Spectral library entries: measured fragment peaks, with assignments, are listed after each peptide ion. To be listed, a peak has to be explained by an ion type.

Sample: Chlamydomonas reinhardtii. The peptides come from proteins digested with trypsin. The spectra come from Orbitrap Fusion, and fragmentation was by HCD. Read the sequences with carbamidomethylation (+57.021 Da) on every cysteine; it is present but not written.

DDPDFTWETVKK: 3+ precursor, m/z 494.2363
120.081 30 F immonium
129.102 35 y1-H2O
130.086 17 y1-NH3
147.113 22 y1
159.091 22 W immonium
203.066 52 a2
231.061 44 b2
275.208 19 y2
360.155 15 PDF internal
387.215 11 y6-NH3++
417.176 16 TWE internal
417.552 31 y10+++
475.324 27 y4
577.297 13 y9++
616.819 13 y10-H2O++
625.824 100 y10++
790.445 24 y6
891.496 17 y7
1038.564 14 y8
1153.587 20 y9
Posterior probability: 98%

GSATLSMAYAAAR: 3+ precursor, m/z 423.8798
104.053 7 M immonium
115.086 5 AA-CO internal
117.066 6 a2
136.076 91 Y immonium
143.081 10 AA internal
145.061 5 b2
158.092 11 y1-NH3
173.092 7 AT internal
173.128 4 LS-CO internal
175.119 40 y1
187.144 19 TL-CO internal
198.087 12 b3-H2O
201.123 5 LS internal
207.113 21 AY-CO internal
215.139 7 TL internal
219.080 7 SM internal
229.129 10 y2-NH3
235.107 11 AY internal
246.156 15 y2
290.117 6 SMA internal
299.135 8 b4-H2O
300.166 13 y3-NH3
306.144 8 AYA internal
317.193 54 y3
377.182 7 AYAA internal
388.230 100 y4
412.219 10 b5-H2O
499.250 9 b6-H2O
551.293 79 y5
622.330 49 y6
701.327 7 b8-H2O
753.372 16 y7
840.403 31 y8
Posterior probability: 99%

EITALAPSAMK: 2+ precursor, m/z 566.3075
129.102 3 y1-H2O
130.086 3 y1-NH3
145.097 11 TA-CO internal
147.113 6 y1
155.081 2 TA-H2O internal
157.134 4 AL-CO internal
173.092 10 TA internal
185.129 4 AL internal
215.139 93 a2
225.123 10 b2-H2O
238.119 7 APS-H2O internal
243.134 20 b2
256.129 8 APS internal
256.165 2 ALA internal
278.153 9 y2
286.176 10 ITA internal
326.171 35 b3-H2O
327.166 3 APSA internal
344.181 6 b3
349.189 6 y3
357.213 4 TALA internal
369.213 5 LAPS internal
387.170 8 PSAM internal
397.208 31 b4-H2O
415.218 10 b4
418.212 2 y4-H2O
436.222 5 y4
445.244 4 y9++
510.292 10 b5-H2O
515.264 7 y5-H2O
533.275 100 y5
557.302 3 prec-H2O++
581.329 2 b6-H2O
586.302 6 y6-H2O
604.312 90 y6
717.396 71 y7
788.434 30 y8
871.470 4 y9-H2O
889.481 76 y9
Posterior probability: 99%